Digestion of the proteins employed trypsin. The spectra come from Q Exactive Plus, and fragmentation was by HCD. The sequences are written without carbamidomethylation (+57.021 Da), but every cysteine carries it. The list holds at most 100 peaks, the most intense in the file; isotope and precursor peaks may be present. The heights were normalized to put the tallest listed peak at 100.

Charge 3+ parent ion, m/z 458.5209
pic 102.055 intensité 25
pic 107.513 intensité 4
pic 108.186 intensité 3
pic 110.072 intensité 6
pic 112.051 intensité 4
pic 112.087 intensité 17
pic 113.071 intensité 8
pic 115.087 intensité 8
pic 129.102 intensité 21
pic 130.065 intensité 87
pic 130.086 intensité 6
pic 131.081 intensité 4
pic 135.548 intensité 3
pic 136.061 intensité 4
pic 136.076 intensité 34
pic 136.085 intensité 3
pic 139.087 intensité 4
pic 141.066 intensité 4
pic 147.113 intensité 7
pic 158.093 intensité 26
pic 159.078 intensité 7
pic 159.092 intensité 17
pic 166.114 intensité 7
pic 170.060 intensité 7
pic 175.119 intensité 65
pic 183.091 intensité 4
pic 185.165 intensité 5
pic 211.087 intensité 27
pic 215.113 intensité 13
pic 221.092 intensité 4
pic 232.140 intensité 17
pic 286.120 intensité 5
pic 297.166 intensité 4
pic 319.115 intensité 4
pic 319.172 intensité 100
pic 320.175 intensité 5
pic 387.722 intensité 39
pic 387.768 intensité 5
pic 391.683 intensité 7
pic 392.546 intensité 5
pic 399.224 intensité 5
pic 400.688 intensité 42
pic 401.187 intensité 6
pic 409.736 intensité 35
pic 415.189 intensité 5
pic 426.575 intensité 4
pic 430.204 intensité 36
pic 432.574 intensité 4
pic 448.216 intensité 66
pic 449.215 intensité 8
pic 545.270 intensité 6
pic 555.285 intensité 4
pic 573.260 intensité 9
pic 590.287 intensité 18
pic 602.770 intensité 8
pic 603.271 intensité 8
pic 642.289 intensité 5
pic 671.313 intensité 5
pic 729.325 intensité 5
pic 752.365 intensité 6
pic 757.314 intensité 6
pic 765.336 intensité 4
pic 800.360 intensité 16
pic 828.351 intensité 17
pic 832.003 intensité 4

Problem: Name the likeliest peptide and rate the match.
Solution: ASREES[+79.9663]WESGR (0.95)

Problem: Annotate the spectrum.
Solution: 175.119 y1, 232.140 y2, 319.172 y3, 448.216 y4, 159.078 b2, 158.093 b3++, 573.260 b5, 215.113 y2-NH3, 430.204 y4-H2O, 602.770 y10-H3PO4++, 141.066 b2-H2O, 297.166 b3-H2O, 642.289 b6-H3PO4, 131.081 a2, 545.270 a5, 102.055 E immonium, 112.087 R-NH3 immonium, 159.092 W immonium, 320.175 y3 iso1, 449.215 y4 iso1, 603.271 y10-H3PO4++ iso1

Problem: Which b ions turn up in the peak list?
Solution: b2, b3 and b5.

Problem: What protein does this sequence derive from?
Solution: Putative RNA-binding protein Luc7-like 1 (LUC7L, Q9NQ29), residues 331 to 341.

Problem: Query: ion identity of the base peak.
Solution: That peak, m/z 319.172, is y3: the last 3 residues (SGR), charge 1+.

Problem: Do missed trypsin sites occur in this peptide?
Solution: Yes, 1: after R3.